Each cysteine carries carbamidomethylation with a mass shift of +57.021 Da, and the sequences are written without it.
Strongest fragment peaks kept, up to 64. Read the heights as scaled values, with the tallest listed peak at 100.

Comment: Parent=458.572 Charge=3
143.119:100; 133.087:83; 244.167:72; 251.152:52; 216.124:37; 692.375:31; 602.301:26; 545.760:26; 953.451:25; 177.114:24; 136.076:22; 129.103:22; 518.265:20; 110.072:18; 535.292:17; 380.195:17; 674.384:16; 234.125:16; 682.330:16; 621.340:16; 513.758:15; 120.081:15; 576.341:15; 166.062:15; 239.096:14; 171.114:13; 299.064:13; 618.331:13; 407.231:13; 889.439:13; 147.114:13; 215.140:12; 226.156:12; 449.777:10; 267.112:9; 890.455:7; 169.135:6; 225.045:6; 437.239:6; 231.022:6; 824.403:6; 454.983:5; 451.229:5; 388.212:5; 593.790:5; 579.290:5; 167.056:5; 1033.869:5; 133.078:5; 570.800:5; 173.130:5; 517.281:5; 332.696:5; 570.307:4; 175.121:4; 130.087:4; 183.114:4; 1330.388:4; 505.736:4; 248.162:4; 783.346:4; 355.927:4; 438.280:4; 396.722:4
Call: GILHEAAM(+15.99)QYPK, 99%
Mods: oxidation on M8 | Chemical formula: C61H96N16O18S | Monoisotopic mass: 1372.6809 Da | Explained intensity: 60% | Bonds covered: 10 of 11 | Protein match: Dedicator of cytokinesis protein 9 (DOCK9, Q9BZ29) | Species: Homo sapiens | Neutral mass: 1372.694 Da | Residues whose order the peaks leave open: G1-I2
Annotated peaks:
m/z 110.072: H immonium
m/z 129.103: y1-H2O
m/z 130.087: y1-NH3
m/z 136.076: Y immonium
m/z 143.119: a2
m/z 147.114: y1
m/z 171.114: b2
m/z 226.156: y2-H2O
m/z 244.167: y2
m/z 251.152: int(LH)
m/z 267.112: int(HE)
m/z 380.195: int(LHE)
m/z 407.231: y3
m/z 437.239: precursor-CH4SO³⁺
m/z 513.758: y9-CH4SO²⁺
m/z 517.281: y4-H2O
m/z 518.265: y4-NH3
m/z 535.292: y4
m/z 545.760: y9²⁺
m/z 593.790: y10-NH3²⁺
m/z 602.301: y10²⁺
m/z 618.331: y5-CH4SO
m/z 621.340: b6
m/z 682.330: y5
m/z 692.375: b7
m/z 824.403: y7
m/z 953.451: y8

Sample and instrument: Sample origin: Homo sapiens. The protein sample was treated with trypsin for digestion. These are HCD spectra.